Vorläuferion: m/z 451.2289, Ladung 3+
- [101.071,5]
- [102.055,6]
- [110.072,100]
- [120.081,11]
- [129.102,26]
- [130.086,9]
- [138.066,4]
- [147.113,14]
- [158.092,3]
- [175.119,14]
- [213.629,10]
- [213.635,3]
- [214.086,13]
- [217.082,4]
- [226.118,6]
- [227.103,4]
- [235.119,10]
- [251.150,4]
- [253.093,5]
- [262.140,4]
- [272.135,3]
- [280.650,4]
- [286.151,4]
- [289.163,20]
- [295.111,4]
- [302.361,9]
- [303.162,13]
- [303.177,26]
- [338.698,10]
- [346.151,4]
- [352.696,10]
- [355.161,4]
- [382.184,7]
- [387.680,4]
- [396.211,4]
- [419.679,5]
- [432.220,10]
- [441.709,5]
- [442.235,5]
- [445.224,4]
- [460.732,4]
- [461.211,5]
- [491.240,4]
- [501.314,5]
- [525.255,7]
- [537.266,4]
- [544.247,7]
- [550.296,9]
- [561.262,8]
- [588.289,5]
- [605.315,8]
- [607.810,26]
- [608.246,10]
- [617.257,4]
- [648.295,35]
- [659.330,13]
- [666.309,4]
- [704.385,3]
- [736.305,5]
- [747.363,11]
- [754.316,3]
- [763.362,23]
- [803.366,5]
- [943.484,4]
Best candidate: HDRPVVSEEQR - 99%
PTMs: none; Molecular formula: C55H90N20O20; Calculated monoisotopic mass: 1350.6640 Da; Matched intensity: 54%; Cleavages seen: 9 of 10; Peptide ends: one end was not made by the enzyme; Stretches of unproven order: P4-V5
Peaks accounted for:
| m/z | ion |
|---|---|
| 101.071 | Q immonium |
| 102.055 | E immonium |
| 110.072 | H immonium |
| 158.092 | y1-NH3 |
| 175.119 | y1 |
| 217.082 | int SE |
| 253.093 | b2 |
| 272.135 | int DR |
| 286.151 | y2-NH3 |
| 303.162 | b5^2 |
| 303.177 | y2 |
| 352.696 | b6^2 |
| 396.211 | b7^2 |
| 432.220 | y3 |
| 445.224 | parent-H2O^3 |
| 460.732 | b8^2 |
| 525.255 | b9^2 |
| 550.296 | y9^2 |
| 561.262 | y4 |
| 588.289 | b5-NH3 |
| 605.315 | b5 |
| 607.810 | y10^2 |
| 648.295 | y5 |
| 704.385 | b6 |
| 747.363 | y6 |
| 943.484 | y8 |

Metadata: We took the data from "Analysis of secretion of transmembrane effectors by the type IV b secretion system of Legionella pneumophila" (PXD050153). The sample comes from Legionella pneumophila. For digestion, trypsin was used. How were the spectra acquired? On Q Exactive, using HCD.